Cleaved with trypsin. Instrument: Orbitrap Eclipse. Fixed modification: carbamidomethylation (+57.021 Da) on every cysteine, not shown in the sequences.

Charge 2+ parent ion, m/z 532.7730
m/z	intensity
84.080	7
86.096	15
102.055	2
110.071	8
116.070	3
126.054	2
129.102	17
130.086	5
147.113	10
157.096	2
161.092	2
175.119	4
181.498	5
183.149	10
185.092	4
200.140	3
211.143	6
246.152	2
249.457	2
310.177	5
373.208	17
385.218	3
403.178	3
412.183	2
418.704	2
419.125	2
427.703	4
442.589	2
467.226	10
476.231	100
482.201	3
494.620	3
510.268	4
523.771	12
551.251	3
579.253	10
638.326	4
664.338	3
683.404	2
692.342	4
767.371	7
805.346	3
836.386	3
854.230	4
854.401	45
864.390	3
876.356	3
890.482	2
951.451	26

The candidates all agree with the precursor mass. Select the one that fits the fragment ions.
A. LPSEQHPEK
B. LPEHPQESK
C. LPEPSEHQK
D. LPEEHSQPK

A (LPSEQHPEK). The matched b and y ions number 11 for A, 6 for B, 6 for C and 6 for D.

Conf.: near certain
Peak annotations: 84.08 -> Imm-K-NH3; 86.10 -> Imm-L/I; 102.06 -> Imm-E; 110.07 -> Imm-H; 129.10 -> y1-H2O; 130.09 -> y1-NH3; 147.11 -> y1; 157.10 -> internal PS-CO; 183.15 -> a2; 185.09 -> internal PS; 211.14 -> b2; 373.21 -> y3; 418.70 -> y7-H2O^2; 427.70 -> y7^2; 467.23 -> y8-H2O^2; 476.23 -> y8^2; 482.20 -> internal SEQH; 510.27 -> y4; 523.77 -> p-H2O^2; 579.25 -> internal PSEQH; 638.33 -> y5; 664.34 -> a6; 692.34 -> b6; 767.37 -> y6; 836.39 -> y7-H2O; 854.40 -> y7; 951.45 -> y8